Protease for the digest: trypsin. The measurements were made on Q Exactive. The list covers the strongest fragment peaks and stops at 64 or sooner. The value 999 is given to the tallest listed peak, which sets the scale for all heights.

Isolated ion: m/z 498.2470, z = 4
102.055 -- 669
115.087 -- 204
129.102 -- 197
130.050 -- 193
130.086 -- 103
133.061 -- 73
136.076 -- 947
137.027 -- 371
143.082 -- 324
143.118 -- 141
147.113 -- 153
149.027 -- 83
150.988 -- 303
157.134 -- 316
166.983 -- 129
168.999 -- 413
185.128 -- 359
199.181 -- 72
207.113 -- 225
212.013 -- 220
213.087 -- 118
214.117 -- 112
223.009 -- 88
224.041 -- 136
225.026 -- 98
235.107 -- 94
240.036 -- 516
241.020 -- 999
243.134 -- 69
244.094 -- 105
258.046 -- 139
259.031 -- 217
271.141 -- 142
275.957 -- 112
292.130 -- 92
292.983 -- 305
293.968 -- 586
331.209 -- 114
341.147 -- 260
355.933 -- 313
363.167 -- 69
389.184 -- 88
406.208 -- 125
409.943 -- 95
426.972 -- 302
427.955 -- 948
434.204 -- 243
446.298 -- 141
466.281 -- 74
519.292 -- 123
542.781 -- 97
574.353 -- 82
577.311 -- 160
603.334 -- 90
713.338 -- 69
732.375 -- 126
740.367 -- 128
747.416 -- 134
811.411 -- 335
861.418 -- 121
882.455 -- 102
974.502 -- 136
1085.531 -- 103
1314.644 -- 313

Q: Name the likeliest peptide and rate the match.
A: AAAYGIEPDQLEEHYRK
Match confidence: 99%

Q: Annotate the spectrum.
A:
102.055: E immonium
115.087: a2+
129.102: y1-H2O+
130.086: y1-NH3+
136.076: Y immonium
143.082: b2+
147.113: y1+
214.117: b3+
292.130: AYG internal
341.147: PDQ internal
363.167: AAYG internal
406.208: a5+
434.204: b5+
466.281: y3+
542.781: y8-H2O++
603.334: y4+
713.338: y11-H2O++
732.375: y5+
861.418: y6+
974.502: y7+
1085.531: y8-NH3+
1314.644: y10+

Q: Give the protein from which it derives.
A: Uncharacterized oxidoreductase YuxG (yuxG, P40747), residues 628 to 644.